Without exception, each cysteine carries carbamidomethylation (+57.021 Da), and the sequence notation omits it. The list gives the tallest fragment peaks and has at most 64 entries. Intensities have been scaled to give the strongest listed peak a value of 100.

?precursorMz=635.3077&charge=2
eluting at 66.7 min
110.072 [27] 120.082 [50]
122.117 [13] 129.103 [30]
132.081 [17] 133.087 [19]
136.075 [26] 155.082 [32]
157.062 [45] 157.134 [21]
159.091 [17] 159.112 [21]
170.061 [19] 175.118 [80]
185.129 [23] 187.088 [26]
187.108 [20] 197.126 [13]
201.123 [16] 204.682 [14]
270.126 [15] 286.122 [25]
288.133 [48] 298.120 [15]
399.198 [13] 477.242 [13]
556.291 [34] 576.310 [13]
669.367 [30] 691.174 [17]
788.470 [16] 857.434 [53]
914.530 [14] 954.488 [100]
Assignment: EWPGMLAFYR (99%)
Modifications: none | Theoretical neutral mass: 1268.6012 Da | Error: -0.3 ppm | Share of listed intensity explained: 59% | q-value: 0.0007 | Residues whose order the peaks leave open: E1-W2, G4-M5, A7-Y9
Marked peaks:
immonium F 120.082
immonium Y 136.075
int. PG 155.082
int. LA-CO 157.134
immonium W 159.091
y1 175.118
int. LA 185.129
int. PGM 286.122
a2 288.133
b2-H2O 298.120
y4 556.291
y5 669.367
y7 857.434
y8 954.488

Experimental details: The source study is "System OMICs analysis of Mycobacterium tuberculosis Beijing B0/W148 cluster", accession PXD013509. The origin of the sample is Mycobacterium tuberculosis. Digestion of the proteins employed trypsin. Data acquired on Q Exactive.